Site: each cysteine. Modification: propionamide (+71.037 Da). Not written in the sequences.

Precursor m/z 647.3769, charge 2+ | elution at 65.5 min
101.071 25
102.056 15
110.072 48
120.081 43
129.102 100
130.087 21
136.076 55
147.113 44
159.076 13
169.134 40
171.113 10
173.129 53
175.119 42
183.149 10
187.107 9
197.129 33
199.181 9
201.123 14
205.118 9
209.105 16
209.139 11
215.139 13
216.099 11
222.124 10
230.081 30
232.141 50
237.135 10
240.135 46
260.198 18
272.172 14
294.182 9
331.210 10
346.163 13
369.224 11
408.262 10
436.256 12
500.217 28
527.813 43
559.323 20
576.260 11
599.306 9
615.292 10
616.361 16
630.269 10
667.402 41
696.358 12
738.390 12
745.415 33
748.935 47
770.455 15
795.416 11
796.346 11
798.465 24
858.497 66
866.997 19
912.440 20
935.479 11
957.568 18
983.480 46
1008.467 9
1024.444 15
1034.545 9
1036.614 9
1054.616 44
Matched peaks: 101.071: immonium Q, 102.056: immonium E, 129.102: y1-H2O, 130.087: y1-NH3, 147.113: y1, 222.124: b2-H2O, 240.135: b2, 260.198: y2, 408.262: a4, 436.256: b4, 527.813: y9 2+, 616.361: y5, 696.358: internal-PVLEEQ, 745.415: y6, 858.497: y7, 935.479: b8, 957.568: y8, 1034.545: b9, 1036.614: y9-H2O, 1054.616: y9
Ranking:
#1 [Gln->pyro-Glu]-QKPVLEEQVIK	99%
Modifications: cyclisation to pyroglutamate on the N-terminus
Calculated monoisotopic mass: 1292.7340 Da
Intensity explained: 37%
Bond coverage: 8 of 10
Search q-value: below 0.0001
From protein: Kinectin (KTN1, Q86UP2)
Observed mass: 1292.739 Da
Stretches of unproven order: Q1-K2, E7-Q8

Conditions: The sample was sourced from Homo sapiens. Proteolysis was carried out with trypsin. How were the spectra acquired? On Q Exactive HF, using HCD.